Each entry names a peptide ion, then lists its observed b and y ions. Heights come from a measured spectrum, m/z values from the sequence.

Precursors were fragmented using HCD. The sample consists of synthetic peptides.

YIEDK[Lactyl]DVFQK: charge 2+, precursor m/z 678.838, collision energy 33
147.113	51 y1
275.171	16 y2
277.155	35 b2
422.240	56 y3
521.308	23 y4
636.335	32 y5
836.451	27 y6
951.478	38 y7
1080.521	100 y8
1082.504	17 b8
1193.605	9 y9

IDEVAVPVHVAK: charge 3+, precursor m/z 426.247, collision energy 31
147.113	12 y1
218.150	4 y2
227.642	1 y4^2
229.118	87 b2
277.176	1 y5^2
317.218	6 y3
325.703	44 y6^2
358.161	17 b3
375.237	1 y7^2
410.756	2 y8^2
454.277	17 y4
457.229	2 b4
460.290	2 y9^2
480.761	1 b9^2
524.811	2 y10^2
528.266	1 b5
553.346	6 y5
582.325	2 y11^2
627.335	1 b6
650.398	100 y6
749.467	15 y7
820.504	20 y8
919.572	8 y9

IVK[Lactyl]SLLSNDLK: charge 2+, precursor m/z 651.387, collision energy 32
147.113	70 y1
213.160	45 b2
260.197	32 y2
375.224	14 y3
413.276	41 b3
489.267	12 y4
500.308	7 b4
545.311	18 y9^2
576.299	57 y5
578.335	2 b10^2
594.845	7 y10^2
613.392	4 b5
689.383	62 y6
726.476	3 b6
802.467	41 y7
889.499	100 y8
1089.615	93 y9
1188.683	14 y10

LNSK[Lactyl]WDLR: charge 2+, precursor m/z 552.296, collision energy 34
175.119	25 y1
228.134	24 b2
258.145	1 b4^2
288.203	100 y2
295.158	1 y4^2
315.166	8 b3
395.216	4 y5^2
403.230	21 y3
438.732	2 y6^2
495.754	1 y7^2
515.282	1 b4
589.309	59 y4
789.425	26 y5
816.389	1 b6
876.457	99 y6
990.500	48 y7

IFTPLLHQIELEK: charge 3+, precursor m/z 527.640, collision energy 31
147.113	95 y1
261.160	52 b2
276.155	15 y2
362.207	7 b3
389.239	15 y3
448.745	13 y7^2
459.260	3 b4
505.287	6 y8^2
518.282	37 y4
532.319	1 b9^2
561.830	8 y9^2
610.356	100 y10^2
631.366	21 y5
660.880	75 y11^2
717.903	1 b12^2
734.414	21 y12^2
759.425	14 y6
896.484	50 y7
1009.568	18 y8
1122.652	13 y9
1192.672	1 b10
1219.704	20 y10

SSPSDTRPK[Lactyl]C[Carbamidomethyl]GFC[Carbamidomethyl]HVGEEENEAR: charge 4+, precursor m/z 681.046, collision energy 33
175.071	16 b2
175.119	14 y1
246.156	13 y2
375.199	4 y3
489.242	7 y4
585.263	8 y10^2
618.284	9 y5
623.280	4 b11^2
738.812	6 y12^2
747.327	13 y6
788.343	34 y19^3
845.359	18 b14^2
849.689	10 b22^3
849.704	10 y21^3
876.369	9 y7
933.391	100 y8
1032.459	33 y9
1169.518	6 y10
1182.011	2 y19^2

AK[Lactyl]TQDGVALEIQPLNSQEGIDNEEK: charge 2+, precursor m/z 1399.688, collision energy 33
272.160	29 b2
373.208	29 b3
804.373	53 y7
933.416	31 y8
1148.507	44 y10
1472.686	100 y13

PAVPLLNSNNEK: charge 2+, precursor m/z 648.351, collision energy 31
147.113	16 y1
169.097	100 b2
268.166	33 b3
276.155	2 y2
353.162	1 y6^2
365.218	2 b4
466.246	2 y8^2
504.241	1 y4
514.772	11 y9^2
564.306	2 y10^2
591.273	5 y5
591.386	1 b6
705.316	9 y6
818.400	10 y7
931.484	7 y8
1028.537	62 y9
1127.605	3 y10
1149.590	1 b11
1198.643	3 y11

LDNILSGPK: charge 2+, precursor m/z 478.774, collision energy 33
147.113	28 y1
229.118	56 b2
244.166	32 y2
301.187	52 y3
343.161	31 b3
364.719	2 y7^2
388.219	68 y4
456.245	5 b4
501.303	75 y5
614.387	27 y6
728.430	94 y7
843.457	100 y8

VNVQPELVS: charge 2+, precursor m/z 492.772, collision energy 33
106.050	28 y1
205.118	27 y2
214.119	100 b2
313.187	54 b3
318.202	2 y3
441.246	57 b4
538.298	8 b5
544.298	10 y5
667.341	36 b6
780.425	23 b7

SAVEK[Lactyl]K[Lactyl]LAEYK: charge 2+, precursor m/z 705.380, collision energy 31
147.113	60 y1
159.076	100 b2
258.145	58 b3
310.176	88 y2
387.187	27 b4
394.213	1 b6^2
412.232	10 y6^2
439.219	35 y3
510.256	68 y4
576.811	6 y8^2
587.304	13 b5
623.340	66 y5
626.345	9 y9^2
787.420	12 b6
823.456	71 y6
900.504	2 b7
971.541	3 b8
1023.572	41 y7
1100.583	2 b9
1152.615	76 y8
1251.683	16 y9
1263.647	3 b10

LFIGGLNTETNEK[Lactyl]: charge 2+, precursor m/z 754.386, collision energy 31
219.134	3 y1
261.160	100 b2
374.244	2 b3
431.265	3 b4
510.746	3 y8^2
563.267	18 y4
624.309	8 y11^2
692.310	19 y5
697.844	5 y12^2
715.414	1 b7
793.357	23 y6
907.400	29 y7
945.504	4 b9
1020.484	7 y8
1046.552	5 b10
1077.506	30 y9
1134.527	63 y10
1247.611	52 y11
1394.680	4 y12

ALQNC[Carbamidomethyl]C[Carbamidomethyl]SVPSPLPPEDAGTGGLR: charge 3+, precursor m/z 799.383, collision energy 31
175.119	12 y1
185.128	3 b2
313.187	3 b3
345.224	1 y3
427.230	1 b4
486.741	10 y10^2
503.294	1 y5
535.267	100 y11^2
560.315	1 y6
587.261	1 b5
631.352	3 y7
640.336	2 y13^2
732.378	2 y15^2
746.379	3 y8
781.912	1 y16^2
825.428	2 y17^2
834.323	1 b7
875.422	8 y9
933.392	10 b8
972.474	14 y10
1069.527	42 y11
1117.476	1 b10
1182.611	1 y12
1327.613	2 b12
1366.696	1 y14
1463.749	1 y15
1562.817	1 y16

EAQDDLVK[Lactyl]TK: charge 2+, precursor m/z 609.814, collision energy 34
147.113	30 y1
201.087	7 b2
248.160	35 y2
329.146	3 b3
330.718	1 y5^2
448.277	100 y3
509.774	3 y8^2
547.345	59 y4
559.199	1 b5
660.429	31 y5
672.284	1 b6
775.456	34 y6
890.483	69 y7
1018.542	13 y8
1072.516	2 b9
1089.579	3 y9